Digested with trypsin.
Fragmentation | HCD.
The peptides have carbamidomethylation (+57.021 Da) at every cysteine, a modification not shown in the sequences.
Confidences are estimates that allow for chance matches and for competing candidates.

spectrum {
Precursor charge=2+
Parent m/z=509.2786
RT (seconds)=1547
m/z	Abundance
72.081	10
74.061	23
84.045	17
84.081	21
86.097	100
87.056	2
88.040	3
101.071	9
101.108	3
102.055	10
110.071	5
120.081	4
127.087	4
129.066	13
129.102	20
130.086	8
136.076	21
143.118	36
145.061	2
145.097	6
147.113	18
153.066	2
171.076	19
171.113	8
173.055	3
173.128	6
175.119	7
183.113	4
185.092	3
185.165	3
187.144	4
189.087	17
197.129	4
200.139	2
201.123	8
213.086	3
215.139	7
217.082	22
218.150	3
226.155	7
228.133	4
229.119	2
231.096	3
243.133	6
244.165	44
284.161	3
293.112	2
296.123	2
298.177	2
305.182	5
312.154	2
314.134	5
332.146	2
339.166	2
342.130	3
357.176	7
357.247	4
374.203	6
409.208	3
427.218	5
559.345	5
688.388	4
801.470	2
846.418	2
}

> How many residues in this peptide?
Its length is 9 residues.

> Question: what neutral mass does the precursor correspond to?
1016.543 Da. Working: subtract the proton mass 1.00728 from the m/z, then multiply by 2.

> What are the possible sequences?
TDLETTLPK [confident]

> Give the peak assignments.
147.113 [y1], 244.165 [y2], 357.247 [y3], 559.345 [y5], 688.388 [y6], 801.470 [y7], 217.082 [b2], 129.102 [y1-H2O], 130.086 [y1-NH3], 226.155 [y2-H2O], 312.154 [b3-H2O], 74.061 [a1], 189.087 [a2], 187.144 [internal-TL-CO], 197.129 [internal-TL-H2O], 201.123 [internal-DL-CO], 213.086 [internal-ET-H2O], 215.139 [internal-TL], 229.119 [internal-DL], 231.096 [internal-ET], 243.133 [internal-LE], 314.134 [internal-ETT-H2O], 332.146 [internal-ETT], 84.045 [imm(E-H2O)], 84.081 [imm(K-NH3)], 86.097 [imm(L/I)], 88.040 [imm(D)], 101.108 [imm(K)], 102.055 [imm(E)]

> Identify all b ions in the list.
b2.

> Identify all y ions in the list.
y1, y2, y3, y5, y6 and y7.

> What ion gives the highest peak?
m/z 86.097, ion imm(L/I), the immonium ion of leucine or isoleucine.

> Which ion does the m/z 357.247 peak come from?
The peak at m/z 357.247 is the ion y3, which here means the last 3 residues (LPK), charge 1+.